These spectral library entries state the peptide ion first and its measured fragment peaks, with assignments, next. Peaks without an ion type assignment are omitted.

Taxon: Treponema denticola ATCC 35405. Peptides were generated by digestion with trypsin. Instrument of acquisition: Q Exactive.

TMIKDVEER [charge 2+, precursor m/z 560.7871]
158.092 ... 19 = y1-NH3, 175.119 ... 90 = y1, 205.101 ... 100 = a2
216.133 ... 6 = int. KD-CO, 233.095 ... 60 = b2, 242.186 ... 16 = int. IK
244.129 ... 7 = int. KD, 286.151 ... 6 = y2-H2O, 287.134 ... 7 = y2-NH3
304.161 ... 55 = y2, 357.213 ... 9 = int. IKD, 379.688 ... 9 = y6-NH3(2+)
388.201 ... 19 = y6(2+), 433.204 ... 9 = y3, 444.742 ... 6 = y7(2+)
532.273 ... 61 = y4, 647.299 ... 86 = y5, 758.369 ... 8 = y6-NH3
775.394 ... 87 = y6, 888.478 ... 64 = y7
Est. probability: 99%

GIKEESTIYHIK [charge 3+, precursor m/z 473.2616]
129.102 ... 100 = y1-H2O, 130.086 ... 16 = y1-NH3, 136.076 ... 47 = imm. Y
143.118 ... 60 = a2, 147.113 ... 24 = y1, 153.102 ... 2 = b2-H2O
171.113 ... 6 = b2, 242.186 ... 7 = y2-H2O, 260.197 ... 21 = y2
280.664 ... 5 = y4(2+), 387.189 ... 4 = int. KEE, 397.255 ... 25 = y3
410.240 ... 5 = b4-H2O, 414.213 ... 49 = int. IYH, 428.251 ... 5 = b4
560.320 ... 30 = y4, 644.326 ... 4 = b6, 673.405 ... 10 = y5
Est. probability: 99%